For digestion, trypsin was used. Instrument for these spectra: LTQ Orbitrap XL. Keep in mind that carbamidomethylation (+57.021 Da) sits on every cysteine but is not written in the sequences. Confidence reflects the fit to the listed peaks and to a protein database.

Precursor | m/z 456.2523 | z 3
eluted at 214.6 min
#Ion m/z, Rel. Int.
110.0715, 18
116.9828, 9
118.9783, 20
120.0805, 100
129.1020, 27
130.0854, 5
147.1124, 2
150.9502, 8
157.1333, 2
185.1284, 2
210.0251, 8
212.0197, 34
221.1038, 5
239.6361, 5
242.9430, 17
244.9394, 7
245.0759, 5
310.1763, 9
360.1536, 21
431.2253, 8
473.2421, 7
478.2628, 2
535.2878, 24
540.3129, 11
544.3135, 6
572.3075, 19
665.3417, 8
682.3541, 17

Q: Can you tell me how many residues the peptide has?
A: 12 residues.

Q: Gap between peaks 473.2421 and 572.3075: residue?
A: Spacing 99.0654 -> valine (V), residue mass 99.0684.

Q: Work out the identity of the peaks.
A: y(1) +K 147.11 | y(2) +Y 310.18 | y(4) +PA 478.26 | y(4) 2+ 239.64 | y(5) +G 535.29 | y(6) +F 682.35 | b(4) 473.24 | b(5) +V 572.31 | y(1)-H2O 129.10 | y(1)-NH3 130.09 | a(5) 544.31 | internal PFD 360.15 | imm F 120.08

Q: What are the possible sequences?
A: IPFDVLFGPAYK (confident)

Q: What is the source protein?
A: Orotate phosphoribosyltransferase (pyrE, Q88C92), residues 62 to 73.

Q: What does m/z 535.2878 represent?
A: The peak at m/z 535.2878 is y(5): the last 5 residues (GPAYK), charge 1+.

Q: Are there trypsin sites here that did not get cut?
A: No site was missed.